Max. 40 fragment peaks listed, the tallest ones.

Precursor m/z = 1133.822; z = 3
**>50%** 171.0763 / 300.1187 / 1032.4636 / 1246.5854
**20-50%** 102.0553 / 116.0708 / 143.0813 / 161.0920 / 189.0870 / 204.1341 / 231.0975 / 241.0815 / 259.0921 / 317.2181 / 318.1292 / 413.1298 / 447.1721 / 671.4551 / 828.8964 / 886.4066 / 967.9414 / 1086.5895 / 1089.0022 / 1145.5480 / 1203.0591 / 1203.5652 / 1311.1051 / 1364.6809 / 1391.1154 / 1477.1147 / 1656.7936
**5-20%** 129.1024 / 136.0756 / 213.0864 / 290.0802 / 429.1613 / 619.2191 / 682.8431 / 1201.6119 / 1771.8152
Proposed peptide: STEEGDC[+57.0215]ESDLLEYDYEYDENGDRVVLGK 0.99
Order taken from the database: S1-T2, G5-D6, Y16-E17, E20-D23, R24-V26, G28-K29
Interpreted peaks: 102.0553 -> immonium E, 129.1024 -> y1-H2O+, 136.0756 -> immonium Y, 161.0920 -> a2+, 171.0763 -> b2-H2O+, 189.0870 -> b2+, 204.1341 -> y2+, 213.0864 -> int(TE-H2O), 231.0975 -> int(TE), 241.0815 -> int(EE-H2O), 259.0921 -> int(EE), 290.0802 -> int(C[+57.0215]E), 300.1187 -> b3-H2O+, 317.2181 -> y3+, 318.1292 -> b3+, 429.1613 -> b4-H2O+, 447.1721 -> b4+, 619.2191 -> b6+, 671.4551 -> y6+, 682.8431 -> y12++, 828.8964 -> y14++, 886.4066 -> y15++, 967.9414 -> y16++, 1032.4636 -> y17++, 1086.5895 -> y10+, 1089.0022 -> y18++, 1145.5480 -> y19++, 1201.6119 -> y11+, 1203.0591 -> y20++, 1203.5652 -> y20++ iso1, 1246.5854 -> y21++, 1311.1051 -> y22++, 1364.6809 -> y12+, 1391.1154 -> y23++, 1656.7936 -> y14+, 1771.8152 -> y15+

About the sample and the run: Derived from Homo sapiens. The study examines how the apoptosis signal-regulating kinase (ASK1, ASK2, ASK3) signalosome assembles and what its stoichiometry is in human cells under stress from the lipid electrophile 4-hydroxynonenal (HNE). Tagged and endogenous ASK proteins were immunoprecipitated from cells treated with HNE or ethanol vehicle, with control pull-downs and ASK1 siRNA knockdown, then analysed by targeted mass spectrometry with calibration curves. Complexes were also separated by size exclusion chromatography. Sample conditions: tag: FLAG. The proteins had been digested by trypsin. Ions fragmented via HCD.